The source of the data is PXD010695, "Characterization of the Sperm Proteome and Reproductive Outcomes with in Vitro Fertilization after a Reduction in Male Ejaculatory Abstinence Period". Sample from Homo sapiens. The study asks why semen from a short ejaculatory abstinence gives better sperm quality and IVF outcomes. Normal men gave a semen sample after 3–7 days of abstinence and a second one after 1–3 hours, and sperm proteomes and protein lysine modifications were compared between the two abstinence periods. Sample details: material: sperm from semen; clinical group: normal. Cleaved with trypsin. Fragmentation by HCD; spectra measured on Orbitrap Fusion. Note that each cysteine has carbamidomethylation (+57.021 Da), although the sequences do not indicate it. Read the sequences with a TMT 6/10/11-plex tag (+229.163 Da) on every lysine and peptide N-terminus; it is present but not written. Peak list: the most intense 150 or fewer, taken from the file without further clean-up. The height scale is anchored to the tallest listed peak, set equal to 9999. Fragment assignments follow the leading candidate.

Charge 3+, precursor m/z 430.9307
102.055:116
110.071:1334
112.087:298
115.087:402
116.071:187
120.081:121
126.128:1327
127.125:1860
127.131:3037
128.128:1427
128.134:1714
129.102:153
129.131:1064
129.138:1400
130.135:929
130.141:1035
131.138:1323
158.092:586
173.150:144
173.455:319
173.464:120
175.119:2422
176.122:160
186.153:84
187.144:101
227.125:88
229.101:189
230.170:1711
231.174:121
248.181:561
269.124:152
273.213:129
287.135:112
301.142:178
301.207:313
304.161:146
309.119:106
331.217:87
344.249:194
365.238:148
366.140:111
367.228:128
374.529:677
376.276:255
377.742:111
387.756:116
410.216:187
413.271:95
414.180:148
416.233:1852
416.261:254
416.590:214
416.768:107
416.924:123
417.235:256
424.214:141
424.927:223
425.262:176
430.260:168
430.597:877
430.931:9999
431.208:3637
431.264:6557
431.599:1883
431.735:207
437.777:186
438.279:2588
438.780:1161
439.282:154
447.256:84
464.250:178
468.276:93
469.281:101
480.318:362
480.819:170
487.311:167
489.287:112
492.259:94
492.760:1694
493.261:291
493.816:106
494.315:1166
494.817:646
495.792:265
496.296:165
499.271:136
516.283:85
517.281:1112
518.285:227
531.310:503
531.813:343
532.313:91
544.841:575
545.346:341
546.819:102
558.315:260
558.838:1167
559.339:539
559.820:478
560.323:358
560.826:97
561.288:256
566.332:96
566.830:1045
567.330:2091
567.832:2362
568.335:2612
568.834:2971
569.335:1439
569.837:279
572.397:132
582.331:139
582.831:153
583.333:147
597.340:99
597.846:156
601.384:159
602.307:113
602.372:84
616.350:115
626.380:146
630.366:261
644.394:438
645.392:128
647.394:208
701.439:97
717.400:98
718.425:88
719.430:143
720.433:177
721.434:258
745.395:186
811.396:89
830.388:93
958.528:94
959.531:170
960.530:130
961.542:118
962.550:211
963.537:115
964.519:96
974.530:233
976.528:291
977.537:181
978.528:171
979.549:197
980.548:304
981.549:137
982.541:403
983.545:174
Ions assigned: {"175.119": "y1 +R", "304.161": "y2 +E", "331.217": "y3^2+ +K", "387.756": "y4^2+ +L", "438.279": "y5^2+ +T", "495.792": "y6^2+ +D", "301.207": "b1 +A", "416.233": "b2 +D", "517.281": "b3 +T", "630.366": "b4 +L", "494.315": "b5^2+ +K", "558.838": "b6^2+ +E", "158.092": "y1-NH3", "287.135": "y2-NH3", "644.394": "y3-NH3", "499.271": "b3-H2O", "273.213": "a1", "489.287": "a3", "602.372": "a4", "424.927": "precursor-H2O^3+", "430.931": "precursor^3+", "572.397": "internal TLK", "701.439": "internal TLKE", "102.055": "E immonium", "112.087": "R-NH3 immonium", "230.170": "cleaved tag", "126.128": "tag reporter", "127.125": "tag reporter", "127.131": "tag reporter", "128.128": "tag reporter", "128.134": "tag reporter", "129.131": "tag reporter", "129.138": "tag reporter", "130.135": "tag reporter", "130.141": "tag reporter", "131.138": "tag reporter", "176.122": "y1 iso1", "231.174": "cleaved tag iso1", "425.262": "precursor-H2O^3+ iso1", "431.264": "precursor^3+ iso1", "431.599": "precursor^3+ iso2", "438.780": "y5^2+ iso1", "439.282": "y5^2+ iso2", "494.817": "b5^2+ iso1", "496.296": "y6^2+ iso1", "518.285": "b3 iso1", "559.339": "b6^2+ iso1", "645.392": "y3-NH3 iso1"}
Proposed peptide: ADTLKER
How sure: confident
Modified residues: only the fixed ones
Formula: C50[13C]8H101N13[15N]2O17
Calculated mass: 1289.7709 Da
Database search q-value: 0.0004